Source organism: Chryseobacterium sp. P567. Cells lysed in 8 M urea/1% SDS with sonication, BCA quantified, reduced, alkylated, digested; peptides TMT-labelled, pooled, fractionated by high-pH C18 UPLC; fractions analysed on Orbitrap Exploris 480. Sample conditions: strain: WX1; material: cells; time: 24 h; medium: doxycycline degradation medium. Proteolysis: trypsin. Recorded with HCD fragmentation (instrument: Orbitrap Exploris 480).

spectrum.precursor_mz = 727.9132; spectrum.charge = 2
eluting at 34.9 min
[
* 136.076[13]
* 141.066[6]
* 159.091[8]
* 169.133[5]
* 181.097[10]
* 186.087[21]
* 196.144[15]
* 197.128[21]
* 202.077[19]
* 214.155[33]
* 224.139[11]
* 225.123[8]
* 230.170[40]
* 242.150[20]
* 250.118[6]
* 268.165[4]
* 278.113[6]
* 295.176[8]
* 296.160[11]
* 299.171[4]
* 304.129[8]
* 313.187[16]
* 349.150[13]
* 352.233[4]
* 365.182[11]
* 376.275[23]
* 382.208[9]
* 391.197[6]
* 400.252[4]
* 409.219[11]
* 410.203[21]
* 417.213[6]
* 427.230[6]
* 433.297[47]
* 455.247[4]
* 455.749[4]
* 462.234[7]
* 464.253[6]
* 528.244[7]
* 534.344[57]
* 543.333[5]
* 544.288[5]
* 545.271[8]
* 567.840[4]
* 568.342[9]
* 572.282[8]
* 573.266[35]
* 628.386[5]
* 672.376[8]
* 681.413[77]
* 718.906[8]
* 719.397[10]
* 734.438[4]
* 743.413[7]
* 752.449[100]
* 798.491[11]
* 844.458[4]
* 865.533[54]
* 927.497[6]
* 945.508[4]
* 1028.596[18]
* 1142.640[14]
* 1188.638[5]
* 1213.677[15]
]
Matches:
* QLANYLAFTGK(+229.16) (very strong)
Formula: C65[13C]4H108N15[15N]O18
Share of listed intensity explained: 76%
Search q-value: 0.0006
Measured neutral mass: 1453.812 Da
Order taken from the database: Q1-L2
Assigned peaks: y(5) 752.449, y(4) 681.413, y(3) 534.344, y(6) 865.533, y(2) 433.297, tag ion 230.170, b(5)-NH3 573.266, a(2) 214.155, y(1) 376.275, b(4)-NH3 410.203, AN internal 186.087, b(2) 242.150, y(7) 1028.596, b(3) 313.187, y(9) 1213.677, y(8) 1142.640, ANY internal 349.150, imm Y 136.076, b(2)-H2O 224.139, b(3)-NH3 296.160, b(4)-H2O 409.219, precursor-NH3^2+ 719.397, b(5)-H2O 572.282, b(2)-NH3 225.123, precursor-H2O^2+ 718.906, b(3)-H2O 295.176, LANY internal 462.234, NY-CO internal 250.118, NYL internal 391.197, b(4) 427.230, NY internal 278.113, y(5)-H2O 734.438, LAN internal 299.171